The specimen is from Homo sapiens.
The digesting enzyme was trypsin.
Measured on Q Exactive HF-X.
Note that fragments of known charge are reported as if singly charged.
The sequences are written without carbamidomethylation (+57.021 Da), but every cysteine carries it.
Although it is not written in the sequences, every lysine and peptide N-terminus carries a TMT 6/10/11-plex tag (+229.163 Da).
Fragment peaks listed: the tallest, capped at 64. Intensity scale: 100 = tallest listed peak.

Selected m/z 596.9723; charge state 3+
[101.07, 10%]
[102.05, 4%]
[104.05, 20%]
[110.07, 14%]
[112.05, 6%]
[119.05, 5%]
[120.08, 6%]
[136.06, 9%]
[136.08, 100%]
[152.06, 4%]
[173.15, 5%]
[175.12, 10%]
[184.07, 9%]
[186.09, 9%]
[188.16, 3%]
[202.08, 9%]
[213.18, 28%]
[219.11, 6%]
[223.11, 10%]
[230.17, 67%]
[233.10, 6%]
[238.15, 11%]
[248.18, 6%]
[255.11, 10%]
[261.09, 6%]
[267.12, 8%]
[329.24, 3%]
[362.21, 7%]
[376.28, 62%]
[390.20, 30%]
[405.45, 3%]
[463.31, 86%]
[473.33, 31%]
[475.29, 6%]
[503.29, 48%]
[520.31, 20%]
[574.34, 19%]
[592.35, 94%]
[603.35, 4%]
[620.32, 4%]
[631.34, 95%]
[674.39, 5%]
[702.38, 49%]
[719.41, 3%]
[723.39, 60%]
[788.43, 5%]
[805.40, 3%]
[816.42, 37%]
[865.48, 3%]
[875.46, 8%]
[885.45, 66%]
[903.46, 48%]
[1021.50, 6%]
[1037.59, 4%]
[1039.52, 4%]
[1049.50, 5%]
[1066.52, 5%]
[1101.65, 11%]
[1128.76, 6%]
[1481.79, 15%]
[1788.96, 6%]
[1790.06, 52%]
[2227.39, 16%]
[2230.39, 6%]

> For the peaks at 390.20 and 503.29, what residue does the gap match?
That is a gap of 113.09, so it matches leucine or isoleucine (L/I) (residue mass 113.08).

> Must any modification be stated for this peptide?
None to report.

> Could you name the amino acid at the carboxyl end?
Lysine, symbol K.

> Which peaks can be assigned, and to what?
y1 +K 376.28 | y2 +S 463.31 | y3 +E 592.35 | y4 +M 723.39 | b1 +C 390.20 | b2 +L 503.29 | b3 +Q 631.34 | b4 +A 702.38 | b5 +N 816.42 | b6 +S 903.46 | b7 +Y 1066.52 | y3-H2O 574.34 | b6-H2O 885.45 | b7-NH3 1049.50 | a1 362.21 | a2 475.29 | a3 603.35 | a4 674.39 | a5 788.43 | a6 875.46 | NS-H2O internal 184.07 | AN internal 186.09 | NS internal 202.08 | ME-CO internal 233.10 | ME internal 261.09 | immonium Q 101.07 | immonium E 102.05 | immonium M 104.05 | immonium Y 136.08 | whole tag 230.17

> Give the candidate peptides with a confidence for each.
  CLQANSYMESK: almost certain